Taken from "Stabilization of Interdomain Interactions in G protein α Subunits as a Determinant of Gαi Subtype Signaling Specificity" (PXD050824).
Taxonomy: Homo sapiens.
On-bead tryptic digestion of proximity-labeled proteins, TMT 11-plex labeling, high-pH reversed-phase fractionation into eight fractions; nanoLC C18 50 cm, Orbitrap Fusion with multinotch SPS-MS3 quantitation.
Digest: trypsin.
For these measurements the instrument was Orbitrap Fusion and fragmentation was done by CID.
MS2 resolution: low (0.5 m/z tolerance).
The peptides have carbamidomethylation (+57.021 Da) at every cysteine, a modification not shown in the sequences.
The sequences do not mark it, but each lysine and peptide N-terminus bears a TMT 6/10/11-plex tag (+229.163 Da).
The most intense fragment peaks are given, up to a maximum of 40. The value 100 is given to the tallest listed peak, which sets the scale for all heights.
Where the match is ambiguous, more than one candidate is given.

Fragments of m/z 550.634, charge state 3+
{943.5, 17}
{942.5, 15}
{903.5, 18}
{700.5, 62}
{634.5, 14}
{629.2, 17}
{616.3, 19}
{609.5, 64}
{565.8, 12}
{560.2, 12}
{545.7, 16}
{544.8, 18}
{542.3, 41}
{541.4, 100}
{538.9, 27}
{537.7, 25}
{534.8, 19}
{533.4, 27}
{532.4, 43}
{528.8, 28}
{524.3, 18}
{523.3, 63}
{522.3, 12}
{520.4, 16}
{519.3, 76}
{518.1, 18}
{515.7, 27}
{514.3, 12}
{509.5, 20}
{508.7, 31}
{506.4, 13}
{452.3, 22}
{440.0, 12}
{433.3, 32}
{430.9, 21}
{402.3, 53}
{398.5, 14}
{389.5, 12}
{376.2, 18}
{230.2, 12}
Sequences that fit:
1. QNTQSDIGGSGK (prob. 0.90)
Mods: only the fixed ones
Intensity explained: 26%
Backbone bonds with an ion: 6 of 11
Protein's organism: Homo sapiens
Peaks accounted for:
* 376.2 = y1
* 433.3 = y2
* 452.3 = b6 2+
* 508.7 = b7 2+
* 537.7 = b8 2+
* 544.8 = parent-H2O 3+
* 560.2 = y4-NH3
* 565.8 = b9 2+
* 609.5 = b10 2+
* 616.3 = y5-H2O
* 634.5 = y5
* 903.5 = b6